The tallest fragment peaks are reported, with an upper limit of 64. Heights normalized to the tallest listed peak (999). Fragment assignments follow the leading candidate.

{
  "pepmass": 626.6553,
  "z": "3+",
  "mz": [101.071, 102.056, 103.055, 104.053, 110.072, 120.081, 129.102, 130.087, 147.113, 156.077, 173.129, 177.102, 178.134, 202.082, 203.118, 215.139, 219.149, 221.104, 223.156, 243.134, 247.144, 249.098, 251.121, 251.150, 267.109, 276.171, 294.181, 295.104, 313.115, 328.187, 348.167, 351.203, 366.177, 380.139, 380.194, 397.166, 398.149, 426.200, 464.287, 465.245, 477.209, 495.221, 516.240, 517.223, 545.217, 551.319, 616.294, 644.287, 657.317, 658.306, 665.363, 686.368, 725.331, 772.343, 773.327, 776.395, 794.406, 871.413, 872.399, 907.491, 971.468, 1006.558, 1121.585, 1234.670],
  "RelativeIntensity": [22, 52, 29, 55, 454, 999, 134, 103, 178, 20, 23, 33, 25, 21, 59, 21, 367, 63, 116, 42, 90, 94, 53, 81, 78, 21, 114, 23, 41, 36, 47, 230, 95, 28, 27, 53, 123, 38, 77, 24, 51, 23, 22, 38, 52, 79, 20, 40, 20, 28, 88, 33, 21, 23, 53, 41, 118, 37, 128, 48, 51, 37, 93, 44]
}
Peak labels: [(147.113, "y1"), (294.181, "y2"), (351.203, "y3"), (464.287, "y4"), (551.319, "y5"), (665.363, "y6"), (794.406, "y7"), (907.491, "y8"), (1006.558, "y9"), (1121.585, "y10"), (1234.670, "y11"), (686.368, "y12 2+"), (247.144, "b2"), (644.287, "b5"), (872.399, "b7"), (971.468, "b8"), (129.102, "y1-H2O"), (130.087, "y1-NH3"), (276.171, "y2-H2O"), (776.395, "y7-H2O"), (219.149, "a2"), (616.294, "a5"), (202.082, "NS internal"), (215.139, "LE-CO internal"), (223.156, "HI-CO internal"), (243.134, "LE internal"), (251.150, "HI internal"), (267.109, "Q[+0.9840]H internal"), (328.187, "IDV internal"), (366.177, "HID internal"), (380.194, "Q[+0.9840]HI internal"), (398.149, "MQ[+0.9840]H internal"), (465.245, "HIDV internal"), (495.221, "Q[+0.9840]HID internal"), (545.217, "FMQ[+0.9840]H internal"), (102.056, "E immonium"), (104.053, "M immonium"), (110.072, "H immonium"), (120.081, "F immonium")]
Leading candidate: VFMQ[+0.9840]HIDVLENSLGFK [0.95]
Modified residues: deamidation on Q4
Molecular formula: C86H132N20O25S
Share of listed intensity explained: 82%
Backbone bonds with an ion: 13 of 15

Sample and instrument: The sample was sourced from Rattus norvegicus. Conditions of this sample: method: nanoLC-MS/MS, data-dependent acquisition, label-free. The protease used was trypsin.